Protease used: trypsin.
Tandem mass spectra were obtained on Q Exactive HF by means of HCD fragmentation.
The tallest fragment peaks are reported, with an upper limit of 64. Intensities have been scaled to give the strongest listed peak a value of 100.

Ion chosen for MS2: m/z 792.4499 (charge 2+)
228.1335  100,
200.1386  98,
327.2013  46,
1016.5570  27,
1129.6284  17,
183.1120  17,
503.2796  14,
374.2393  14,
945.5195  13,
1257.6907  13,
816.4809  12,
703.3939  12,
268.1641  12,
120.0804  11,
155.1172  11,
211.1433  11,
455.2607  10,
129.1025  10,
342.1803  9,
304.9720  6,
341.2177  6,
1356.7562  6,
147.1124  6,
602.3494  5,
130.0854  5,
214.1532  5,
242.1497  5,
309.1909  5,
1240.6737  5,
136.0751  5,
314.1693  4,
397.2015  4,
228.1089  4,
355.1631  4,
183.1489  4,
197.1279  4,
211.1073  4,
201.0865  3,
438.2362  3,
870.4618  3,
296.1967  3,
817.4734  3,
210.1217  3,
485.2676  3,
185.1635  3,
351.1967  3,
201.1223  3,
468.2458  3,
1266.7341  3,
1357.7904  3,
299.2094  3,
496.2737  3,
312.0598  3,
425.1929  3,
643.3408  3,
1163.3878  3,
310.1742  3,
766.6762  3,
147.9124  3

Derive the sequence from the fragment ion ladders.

Precursor record: m/z 792.4499 | charge 2+ | neutral mass 1582.885 Da.

y ions: C-terminus first, starting mass water plus a proton (19.018):
y1 147.1124: +128.0946 = K
y3 374.2393: +227.1269 = a gap that could be A + R, or L/I + N, or Q + V
y4 503.2796: +129.0403 = E
y5 602.3494: +99.0698 = V
y6 703.3939: +101.0445 = T
y7 816.4809: +113.0870 = L/I
y8 945.5195: +129.0386 = E
y9 1016.5570: +71.0375 = A
y10 1129.6284: +113.0714 = L/I
y11 1257.6907: +128.0623 = Q
y12 1356.7562: +99.0655 = V
Last y ion to whole peptide (MH+): 227.14 = a gap that could be A + R, or L/I + N, or Q + V

From the N-terminus, the b series, with one proton (1.007) as its origin:
b2 228.1335: +227.1262 = a gap that could be A + R, or L/I + N, or Q + V
b3 327.2013: +99.0678 = V
b4 455.2607: +128.0594 = Q

That gives <227.1262>VQLAELTVE<227.1269>K; these steps do not settle the rest. L is written for L/I.

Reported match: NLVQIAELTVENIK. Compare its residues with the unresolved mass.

- NL: calculated 227.127, observed 227.1262
- NI: calculated 227.127, observed 227.1269
Its calculated mass is 1582.893 Da, and the precursor gives 1582.885.

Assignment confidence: almost certain
Ions assigned: 147.1124 y1 +K, 374.2393 y3 +NI, 503.2796 y4 +E, 602.3494 y5 +V, 703.3939 y6 +T, 816.4809 y7 +L, 945.5195 y8 +E, 1016.5570 y9 +A, 1129.6284 y10 +I, 1257.6907 y11 +Q, 1356.7562 y12 +V, 228.1335 b2 +NL, 327.2013 b3 +V, 455.2607 b4 +Q, 129.1025 y1-H2O, 130.0854 y1-NH3, 485.2676 y4-H2O, 1240.6737 y11-NH3, 210.1217 b2-H2O, 211.1073 b2-NH3, 309.1909 b3-H2O, 310.1742 b3-NH3, 438.2362 b4-NH3, 200.1386 a2, 299.2094 a3, 183.1120 int TV-H2O, 201.0865 int AE, 201.1223 int TV, 214.1532 int QI-CO, 242.1497 int QI, 314.1693 int IAE, 341.2177 int LVQ